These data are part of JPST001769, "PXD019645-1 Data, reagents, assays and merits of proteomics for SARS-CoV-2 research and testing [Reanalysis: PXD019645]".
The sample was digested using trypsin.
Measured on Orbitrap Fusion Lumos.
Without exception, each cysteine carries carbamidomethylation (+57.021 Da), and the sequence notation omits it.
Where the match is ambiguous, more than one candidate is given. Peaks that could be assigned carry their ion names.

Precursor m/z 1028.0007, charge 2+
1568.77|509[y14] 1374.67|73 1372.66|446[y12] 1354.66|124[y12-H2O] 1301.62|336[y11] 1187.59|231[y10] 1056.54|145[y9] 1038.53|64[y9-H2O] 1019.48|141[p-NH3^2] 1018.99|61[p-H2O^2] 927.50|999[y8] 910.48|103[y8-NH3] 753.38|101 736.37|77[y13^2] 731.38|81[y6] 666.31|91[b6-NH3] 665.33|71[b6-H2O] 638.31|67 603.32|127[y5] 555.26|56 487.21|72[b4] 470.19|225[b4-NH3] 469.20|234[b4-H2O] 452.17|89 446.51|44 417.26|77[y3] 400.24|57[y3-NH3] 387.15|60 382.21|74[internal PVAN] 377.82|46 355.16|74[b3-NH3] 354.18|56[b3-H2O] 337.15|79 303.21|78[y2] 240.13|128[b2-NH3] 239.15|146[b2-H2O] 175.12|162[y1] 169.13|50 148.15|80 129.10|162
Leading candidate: QKDDPVANMEPVQGENKR
Match confidence: firm
Mods: none; Formula: C84H139N27O31S; Theoretical neutral mass: 2053.9851 Da; Precursor error: +0.8 ppm; Matched intensity: 85%; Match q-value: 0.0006; Neutral mass: 2053.987 Da; Stretches of unproven order: Q1-D4, P11-V12, G14-E15